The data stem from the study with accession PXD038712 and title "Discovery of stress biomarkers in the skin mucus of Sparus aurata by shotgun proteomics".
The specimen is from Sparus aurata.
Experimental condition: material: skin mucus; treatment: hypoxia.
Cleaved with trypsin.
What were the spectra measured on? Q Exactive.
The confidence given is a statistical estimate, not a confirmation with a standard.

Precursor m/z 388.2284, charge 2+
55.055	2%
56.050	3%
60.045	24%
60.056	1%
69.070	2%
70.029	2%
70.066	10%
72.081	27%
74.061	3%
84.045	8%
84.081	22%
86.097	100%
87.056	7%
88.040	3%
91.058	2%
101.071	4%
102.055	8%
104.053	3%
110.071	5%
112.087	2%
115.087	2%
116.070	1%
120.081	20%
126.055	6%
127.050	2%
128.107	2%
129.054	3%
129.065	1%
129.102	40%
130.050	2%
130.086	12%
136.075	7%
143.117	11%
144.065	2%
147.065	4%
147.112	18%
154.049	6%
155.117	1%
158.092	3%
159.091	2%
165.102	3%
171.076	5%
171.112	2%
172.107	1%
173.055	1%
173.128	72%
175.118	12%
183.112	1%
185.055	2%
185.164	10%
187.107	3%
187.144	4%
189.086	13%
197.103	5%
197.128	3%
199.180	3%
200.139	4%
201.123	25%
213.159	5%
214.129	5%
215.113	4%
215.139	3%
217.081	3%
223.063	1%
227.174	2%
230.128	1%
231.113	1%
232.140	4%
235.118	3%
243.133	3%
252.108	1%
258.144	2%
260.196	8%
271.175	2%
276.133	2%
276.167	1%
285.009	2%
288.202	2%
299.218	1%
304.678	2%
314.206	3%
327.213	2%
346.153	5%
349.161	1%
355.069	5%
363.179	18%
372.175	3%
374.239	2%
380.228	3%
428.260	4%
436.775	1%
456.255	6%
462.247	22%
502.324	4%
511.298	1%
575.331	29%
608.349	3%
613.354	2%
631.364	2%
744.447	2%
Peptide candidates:
1. SLLVMGR [confident]
Modifications: none; Formula: C33H62N10O9S; Monoisotopic mass: 774.4422 Da; Share of listed intensity explained: 52%; Backbone bonds with an ion: 5 of 6; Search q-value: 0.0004; Precursor neutral mass: 774.442 Da
Assigned peaks:
86.097  imm L/I
173.128  a2
575.331  y5
72.081  imm V
201.123  b2
60.045  a1
462.247  y4
363.179  y3
175.118  y1
185.164  int LV-CO
213.159  int LV
214.129  y2-H2O
346.153  y3-NH3
215.113  y2-NH3
232.140  y2
158.092  y1-NH3
314.206  b3
199.180  int LL-CO
104.053  imm M
112.087  imm R-NH3
227.174  int LL
183.112  b2-H2O
231.113  int VM